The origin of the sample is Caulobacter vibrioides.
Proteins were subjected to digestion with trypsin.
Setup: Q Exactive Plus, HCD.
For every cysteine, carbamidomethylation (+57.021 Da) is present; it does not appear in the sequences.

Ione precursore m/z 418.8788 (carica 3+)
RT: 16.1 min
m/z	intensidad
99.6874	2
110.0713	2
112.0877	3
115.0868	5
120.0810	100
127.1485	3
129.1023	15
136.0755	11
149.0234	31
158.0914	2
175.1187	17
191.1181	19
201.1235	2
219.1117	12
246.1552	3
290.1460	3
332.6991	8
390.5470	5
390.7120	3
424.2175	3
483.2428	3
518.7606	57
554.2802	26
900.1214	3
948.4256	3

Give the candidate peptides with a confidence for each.
FAAGEDRVYAR, probability 0.99

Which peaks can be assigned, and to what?
120.0810 immonium F; 518.7606 y9²⁺; 554.2802 y10²⁺; 191.1181 a2; 175.1187 y1; 219.1117 b2; 136.0755 immonium Y; 332.6991 y5²⁺; 483.2428 y8²⁺; 290.1460 b3; 112.0877 immonium R-NH3; 246.1552 y2; 158.0914 y1-NH3

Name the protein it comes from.
Tat pathway signal sequence domain protein (CCNA_03909, A0A0H3ID02), residues 160 to 170.

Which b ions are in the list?
b2 and b3.